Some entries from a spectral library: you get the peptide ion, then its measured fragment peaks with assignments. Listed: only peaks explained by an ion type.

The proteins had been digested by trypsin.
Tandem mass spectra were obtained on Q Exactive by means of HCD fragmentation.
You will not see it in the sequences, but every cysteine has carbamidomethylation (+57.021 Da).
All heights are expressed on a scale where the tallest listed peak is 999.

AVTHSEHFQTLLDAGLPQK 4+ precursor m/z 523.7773
```
101.071 / 91 (Imm-Q)
110.072 / 270 (Imm-H)
120.081 / 348 (Imm-F)
129.103 / 185 (y1-H2O)
130.086 / 135 (y1-NH3)
143.118 / 201 (a2)
147.113 / 223 (y1)
171.113 / 135 (b2)
173.129 / 238 (VT-CO internal)
186.616 / 103 (y3 2+)
187.144 / 161 (TL-CO internal)
198.123 / 68 (PQ-CO internal)
201.124 / 122 (VT internal)
215.138 / 88 (TL internal)
226.119 / 378 (PQ internal)
229.118 / 68 (LD internal)
258.144 / 112 (y2-NH3)
275.170 / 74 (y2)
372.225 / 999 (y3)
409.221 / 119 (b4)
519.246 / 309 (b9 2+)
542.331 / 228 (y5)
560.763 / 631 (b10-H2O 2+)
569.768 / 481 (b10 2+)
613.370 / 142 (y6)
617.307 / 170 (b11-H2O 2+)
626.311 / 186 (b11 2+)
728.394 / 185 (y7)
740.365 / 285 (b13 2+)
762.349 / 105 (b7)
```
Est. probability: 99%

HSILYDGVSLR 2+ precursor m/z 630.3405
```
110.072 / 999 (Imm-H)
136.076 / 76 (Imm-Y)
158.093 / 27 (y1-NH3)
173.129 / 30 (SI-CO internal)
175.119 / 138 (y1)
197.104 / 71 (a2)
201.124 / 45 (SI internal)
207.089 / 56 (b2-H2O)
225.098 / 493 (b2)
320.172 / 58 (b3-H2O)
338.183 / 139 (b3)
375.234 / 14 (y3)
433.255 / 23 (b4-H2O)
451.266 / 70 (b4)
531.326 / 314 (y5)
621.337 / 400 (precursor-H2O 2+)
646.352 / 110 (y6)
711.343 / 24 (b6-H2O)
729.354 / 24 (b6)
809.416 / 266 (y7)
922.500 / 338 (y8)
1035.584 / 392 (y9)
1104.602 / 38 (y10-H2O)
1122.617 / 468 (y10)
```
Est. probability: 99%

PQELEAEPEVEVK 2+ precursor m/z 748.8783
```
101.071 / 90 (Imm-Q)
102.056 / 78 (Imm-E)
129.103 / 176 (y1-H2O)
130.087 / 72 (y1-NH3)
147.113 / 264 (y1)
198.123 / 266 (a2)
226.119 / 999 (b2)
227.101 / 75 (EP internal)
229.119 / 67 (EV internal)
246.181 / 183 (y2)
355.161 / 693 (b3)
357.213 / 73 (y3-H2O)
375.226 / 162 (y3)
455.216 / 197 (EPEV internal)
468.245 / 212 (b4)
474.291 / 75 (y4)
554.286 / 76 (PEVEV internal)
597.289 / 98 (b5)
668.324 / 169 (b6)
691.348 / 62 (y12-H2O 2+)
691.836 / 95 (y12-NH3 2+)
700.392 / 747 (y6)
797.371 / 272 (b7)
811.422 / 74 (y7-H2O)
829.425 / 161 (y7)
900.472 / 340 (y8)
1023.458 / 163 (b9)
1029.512 / 409 (y9)
1142.601 / 428 (y10)
1271.637 / 720 (y11)
```
Est. probability: 99%

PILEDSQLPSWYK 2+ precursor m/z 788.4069
```
101.071 / 16 (Imm-Q)
129.102 / 53 (y1-H2O)
130.087 / 39 (y1-NH3)
136.076 / 70 (Imm-Y)
147.113 / 88 (y1)
159.092 / 131 (Imm-W)
183.150 / 999 (a2)
199.181 / 38 (IL-CO internal)
211.144 / 711 (b2)
215.140 / 39 (LE-CO internal)
227.175 / 17 (IL internal)
243.135 / 39 (LE internal)
310.177 / 134 (y2)
324.228 / 160 (b3)
353.162 / 28 (PSW-H2O internal)
358.163 / 35 (LED internal)
371.173 / 49 (PSW internal)
425.274 / 29 (a4)
444.212 / 14 (DSQL internal)
453.270 / 96 (b4)
496.257 / 65 (y3)
534.235 / 27 (PSWY internal)
568.300 / 88 (b5)
583.287 / 36 (y4)
662.327 / 38 (y5-H2O)
680.342 / 666 (y5)
765.380 / 32 (b7-H2O)
783.388 / 71 (b7)
793.426 / 136 (y6)
896.470 / 80 (b8)
904.457 / 18 (y7-NH3)
1008.520 / 164 (y8)
1123.542 / 226 (y9)
1234.568 / 40 (y10-H2O)
1252.590 / 290 (y10)
1347.663 / 16 (y11-H2O)
1348.650 / 29 (y11-NH3)
1365.672 / 522 (y11)
1478.757 / 71 (y12)
```
Est. probability: 99%